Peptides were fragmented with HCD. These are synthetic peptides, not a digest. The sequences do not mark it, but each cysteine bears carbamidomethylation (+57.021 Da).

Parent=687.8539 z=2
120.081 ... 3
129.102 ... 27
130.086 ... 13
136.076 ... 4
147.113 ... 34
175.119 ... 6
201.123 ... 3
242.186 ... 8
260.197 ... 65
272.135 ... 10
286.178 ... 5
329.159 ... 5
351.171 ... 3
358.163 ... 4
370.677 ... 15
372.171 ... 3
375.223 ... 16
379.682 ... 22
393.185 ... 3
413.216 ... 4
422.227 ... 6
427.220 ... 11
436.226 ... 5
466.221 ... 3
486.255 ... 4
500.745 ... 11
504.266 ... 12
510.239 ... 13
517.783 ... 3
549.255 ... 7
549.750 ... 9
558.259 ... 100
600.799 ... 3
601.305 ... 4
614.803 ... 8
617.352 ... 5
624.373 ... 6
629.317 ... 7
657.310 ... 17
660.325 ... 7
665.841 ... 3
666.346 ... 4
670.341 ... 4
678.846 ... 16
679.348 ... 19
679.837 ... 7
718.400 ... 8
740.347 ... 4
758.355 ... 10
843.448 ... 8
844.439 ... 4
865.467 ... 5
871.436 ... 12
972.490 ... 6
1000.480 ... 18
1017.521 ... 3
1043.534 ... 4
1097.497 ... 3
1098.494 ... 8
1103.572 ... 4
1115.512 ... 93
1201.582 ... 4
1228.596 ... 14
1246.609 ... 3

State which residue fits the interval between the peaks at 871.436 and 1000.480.
The two peaks differ by 129.044; this matches glutamate (E), residue mass 129.043.

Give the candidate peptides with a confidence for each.
RDTHFTIEDLK (secure)

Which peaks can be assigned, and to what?
120.081 → Imm-F
129.102 → y1-H2O
130.086 → y1-NH3
147.113 → y1
242.186 → y2-H2O
260.197 → y2
272.135 → b2
329.159 → b5++
358.163 → int(IED)
370.677 → b6-H2O++
375.223 → y3
379.682 → b6++
427.220 → b7-H2O++
436.226 → b7++
486.255 → y4-H2O
500.745 → b8++
504.266 → y4
510.239 → b4
549.255 → b9-H2O++
549.750 → b9-NH3++
558.259 → b9++
600.799 → y10-H2O++
601.305 → y10-H2O++ 13C
614.803 → b10++
617.352 → y5
629.317 → a5
657.310 → b5
678.846 → prec-H2O++
679.348 → prec-H2O++ 13C
718.400 → y6
740.347 → b6-H2O
758.355 → b6
843.448 → a7
865.467 → y7
871.436 → b7
972.490 → a8
1000.480 → b8
1097.497 → b9-H2O
1098.494 → b9-NH3
1103.572 → y9
1115.512 → b9
1201.582 → y10-NH3
1228.596 → b10

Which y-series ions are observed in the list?
y1, y2, y3, y4, y5, y6, y7 and y9.

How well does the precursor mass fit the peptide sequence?
Theoretical m/z 687.8542; mass error -0.5 ppm.

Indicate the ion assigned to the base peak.
Ion b9++ is the peak at m/z 558.259: the first 9 residues (RDTHFTIED), charge 2+.